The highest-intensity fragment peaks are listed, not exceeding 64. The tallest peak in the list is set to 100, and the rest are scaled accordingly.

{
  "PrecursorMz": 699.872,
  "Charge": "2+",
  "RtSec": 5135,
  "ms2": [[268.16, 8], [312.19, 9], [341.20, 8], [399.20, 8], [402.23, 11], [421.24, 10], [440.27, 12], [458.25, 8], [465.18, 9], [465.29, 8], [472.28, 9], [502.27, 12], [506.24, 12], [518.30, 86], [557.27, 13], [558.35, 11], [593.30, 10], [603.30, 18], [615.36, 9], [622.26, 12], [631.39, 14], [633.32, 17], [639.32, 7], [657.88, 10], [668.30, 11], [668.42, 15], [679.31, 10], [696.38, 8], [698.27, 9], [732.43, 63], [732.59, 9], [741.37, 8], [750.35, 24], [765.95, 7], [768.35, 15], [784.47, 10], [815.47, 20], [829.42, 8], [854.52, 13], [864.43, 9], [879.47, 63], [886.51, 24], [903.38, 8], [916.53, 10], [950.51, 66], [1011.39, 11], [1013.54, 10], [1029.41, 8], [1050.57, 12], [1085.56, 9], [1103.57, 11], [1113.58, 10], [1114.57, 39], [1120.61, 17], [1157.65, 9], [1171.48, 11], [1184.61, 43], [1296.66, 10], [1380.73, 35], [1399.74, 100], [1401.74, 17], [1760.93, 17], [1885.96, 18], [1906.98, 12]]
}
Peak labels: 518.30 -> y4, 950.51 -> y8, 879.47 -> y7, 732.43 -> y6, 1184.61 -> y10, 886.51 -> y8-CH4SO, 750.35 -> b7-H2O, 815.47 -> y7-CH4SO, 1120.61 -> y10-CH4SO, 768.35 -> b7, 631.39 -> y5, 502.27 -> b5-H2O, 1113.58 -> y9, 268.16 -> b3-H2O
First choice: LTAYAM(+15.99)TIPFVR
Match probability: 99%
Close rivals: none
Explained intensity: 41% | Cleavages seen: 7 of 11 | From protein: Trifunctional enzyme subunit alpha, mitochondrial (HADHA, P40939) | Protein positions: 268-279 | Taxon: Homo sapiens | Observed mass: 1397.729 Da

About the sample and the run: The sample was prepared from Homo sapiens. The study examines protein persulfidation and total proteome changes in esophageal epithelium across healthy squamous, reflux-exposed (GERD) and metaplastic (Barrett's esophagus) tissue from patients. Experimental models altering hydrogen sulfide levels are also used. Sample conditions: material: esophageal biopsy. Protein digestion was performed with trypsin. The measurements were made on timsTOF Pro 2.